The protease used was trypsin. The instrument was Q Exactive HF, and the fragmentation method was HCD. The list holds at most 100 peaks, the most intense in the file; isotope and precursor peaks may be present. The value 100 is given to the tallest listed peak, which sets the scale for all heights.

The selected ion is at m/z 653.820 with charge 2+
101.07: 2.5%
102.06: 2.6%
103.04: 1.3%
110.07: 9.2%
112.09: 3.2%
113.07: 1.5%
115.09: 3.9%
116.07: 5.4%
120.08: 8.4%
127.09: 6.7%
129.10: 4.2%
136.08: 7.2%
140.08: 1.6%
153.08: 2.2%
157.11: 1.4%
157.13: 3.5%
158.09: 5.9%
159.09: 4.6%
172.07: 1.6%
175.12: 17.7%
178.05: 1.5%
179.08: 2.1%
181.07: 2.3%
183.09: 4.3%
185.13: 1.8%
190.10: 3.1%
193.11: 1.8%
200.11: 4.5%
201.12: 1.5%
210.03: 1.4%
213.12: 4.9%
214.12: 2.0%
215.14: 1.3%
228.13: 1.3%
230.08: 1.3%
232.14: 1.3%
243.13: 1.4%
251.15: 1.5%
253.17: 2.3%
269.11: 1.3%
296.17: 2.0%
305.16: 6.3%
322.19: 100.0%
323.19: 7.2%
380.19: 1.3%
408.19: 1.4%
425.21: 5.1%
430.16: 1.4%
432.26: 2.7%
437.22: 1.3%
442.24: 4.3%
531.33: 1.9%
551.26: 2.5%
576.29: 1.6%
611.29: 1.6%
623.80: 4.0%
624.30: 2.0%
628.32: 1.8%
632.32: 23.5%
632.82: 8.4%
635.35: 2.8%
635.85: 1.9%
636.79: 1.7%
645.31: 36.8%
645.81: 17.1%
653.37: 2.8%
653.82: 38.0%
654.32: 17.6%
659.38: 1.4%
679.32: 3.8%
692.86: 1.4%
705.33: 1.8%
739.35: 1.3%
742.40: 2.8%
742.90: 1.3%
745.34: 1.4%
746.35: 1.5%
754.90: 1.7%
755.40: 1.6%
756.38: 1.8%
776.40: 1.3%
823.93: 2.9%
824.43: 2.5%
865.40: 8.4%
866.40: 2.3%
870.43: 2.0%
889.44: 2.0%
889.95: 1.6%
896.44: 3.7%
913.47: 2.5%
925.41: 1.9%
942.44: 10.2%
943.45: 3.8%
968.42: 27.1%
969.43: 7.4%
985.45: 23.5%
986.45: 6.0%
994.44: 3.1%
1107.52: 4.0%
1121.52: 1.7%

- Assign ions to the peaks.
  175.12 = y1 +R, 322.19 = y2 +F, 437.22 = y3 +D, 551.26 = y4 +N, 679.32 = y5 +Q, 865.40 = y6 +W, 994.44 = y7 +E, 1107.52 = y8 +L, 200.11 = b1 +[Carbamyl]-R, 442.24 = b3 +LE, 628.32 = b4 +W, 756.38 = b5 +Q, 870.43 = b6 +N, 985.45 = b7 +D, 157.11 = y1-H2O, 158.09 = y1-NH3, 305.16 = y2-NH3, 296.17 = b2-NH3, 425.21 = b3-NH3, 611.29 = b4-NH3, 739.35 = b5-NH3, 968.42 = b7-NH3, 645.31 = p-NH3 2+, 653.82 = p 2+, 215.14 = internal LE-CO, 230.08 = internal ND, 243.13 = internal LE, 101.07 = immonium Q, 102.06 = immonium E, 112.09 = immonium R-NH3, 120.08 = immonium F, 159.09 = immonium W, 323.19 = y2 isotope, 645.81 = p-NH3 2+ isotope, 654.32 = p 2+ isotope, 866.40 = y6 isotope, 969.43 = b7-NH3 isotope, 986.45 = b7 isotope

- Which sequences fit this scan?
  [Carbamyl]-RLEWQNDFR
Estimated probability: 90%